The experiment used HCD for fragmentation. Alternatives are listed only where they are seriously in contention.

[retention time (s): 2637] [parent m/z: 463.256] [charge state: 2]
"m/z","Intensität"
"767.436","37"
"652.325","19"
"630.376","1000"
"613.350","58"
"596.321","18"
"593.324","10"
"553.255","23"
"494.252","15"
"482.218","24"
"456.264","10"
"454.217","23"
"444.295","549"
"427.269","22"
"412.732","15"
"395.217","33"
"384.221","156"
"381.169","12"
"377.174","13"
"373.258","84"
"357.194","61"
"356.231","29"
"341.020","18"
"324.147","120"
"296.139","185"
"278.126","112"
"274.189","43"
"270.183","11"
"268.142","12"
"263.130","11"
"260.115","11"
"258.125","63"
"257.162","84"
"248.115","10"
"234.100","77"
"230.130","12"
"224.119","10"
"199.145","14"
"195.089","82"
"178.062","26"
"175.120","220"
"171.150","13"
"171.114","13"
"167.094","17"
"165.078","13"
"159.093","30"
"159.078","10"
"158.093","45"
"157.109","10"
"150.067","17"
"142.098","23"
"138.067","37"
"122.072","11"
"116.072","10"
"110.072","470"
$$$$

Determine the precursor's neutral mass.
It comes to 924.497 Da, via (m/z − 1.00728) × 2.

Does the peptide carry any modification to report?
Nope.

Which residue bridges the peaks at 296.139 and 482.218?
Delta = 186.079; match: tryptophan (W) (residue mass 186.079).

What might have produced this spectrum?
TGHWAVVR (99%)

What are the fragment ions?
y1 = 175.120 | y2 = 274.189 | y3 = 373.258 | y4 = 444.295 | y5 = 630.376 | y6 = 767.436 | y6 2+ = 384.221 | y7 2+ = 412.732 | b2 = 159.078 | b3 = 296.139 | b4 = 482.218 | b5 = 553.255 | b6 = 652.325 | y1-H2O = 157.109 | y1-NH3 = 158.093 | y2-NH3 = 257.162 | y3-NH3 = 356.231 | y4-NH3 = 427.269 | y5-NH3 = 613.350 | b3-H2O = 278.126 | a3 = 268.142 | internal-GH-CO = 167.094 | internal-AV = 171.114 | internal-VV-CO = 171.150 | internal-GH = 195.089 | internal-VV = 199.145 | internal-WA-CO = 230.130 | internal-WA = 258.125 | internal-AVV = 270.183 | internal-HW = 324.147 | internal-WAV = 357.194 | internal-GHW = 381.169 | internal-WAVV = 456.264 | internal-HWAV = 494.252 | H immonium = 110.072 | W immonium = 159.093

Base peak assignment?
That peak, m/z 630.376, is y5: the last 5 residues (WAVVR), charge 1+.

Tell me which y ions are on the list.
y1, y2, y3, y4, y5, y6 and y7.

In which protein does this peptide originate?
Endonuclease/exonuclease/phosphatase family domain-containing protein 1 (EEPD1, Q7L9B9), residues 503 to 510.

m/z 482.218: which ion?
It is b4 at m/z 482.218: the first 4 residues (TGHW), charge 1+.